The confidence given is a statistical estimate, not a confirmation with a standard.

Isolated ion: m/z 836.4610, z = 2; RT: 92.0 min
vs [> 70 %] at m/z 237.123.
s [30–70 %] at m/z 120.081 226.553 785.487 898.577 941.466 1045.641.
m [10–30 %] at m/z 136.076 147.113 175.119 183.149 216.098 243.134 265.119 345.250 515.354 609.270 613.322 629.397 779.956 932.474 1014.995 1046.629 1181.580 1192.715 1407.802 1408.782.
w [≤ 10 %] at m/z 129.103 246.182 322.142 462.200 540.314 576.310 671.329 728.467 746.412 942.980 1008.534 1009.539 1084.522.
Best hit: TYGGTFFLGVNGIVVK (prob. 0.99)
Modified residues: none
Theoretical neutral mass: 1670.9032 Da
Mass error: +2.5 ppm
Intensity explained: 63%
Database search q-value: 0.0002
Taxon: Fervidobacterium pennivorans
Fragment ions:
- 237.123: a2
- 785.487: y8
- 898.577: y9
- 120.081: Imm-F
- 1045.641: y10
- 265.119: b2
- 136.076: Imm-Y
- 1407.802: y14
- 629.397: y6
- 1192.715: y11
- 345.250: y3
- 147.113: y1
- 609.270: b6-H2O
- 515.354: y5
- 216.098: int GGT
- 246.182: y2
- 129.103: y1-H2O
- 728.467: y7
- 462.200: b5-H2O
- 322.142: b3

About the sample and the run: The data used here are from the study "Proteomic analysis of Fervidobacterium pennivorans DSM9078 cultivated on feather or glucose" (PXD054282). Species sampled: Fervidobacterium pennivorans DSM 9078. Enzymatic digestion was performed using trypsin. What were the spectra measured on? Orbitrap Exploris 480.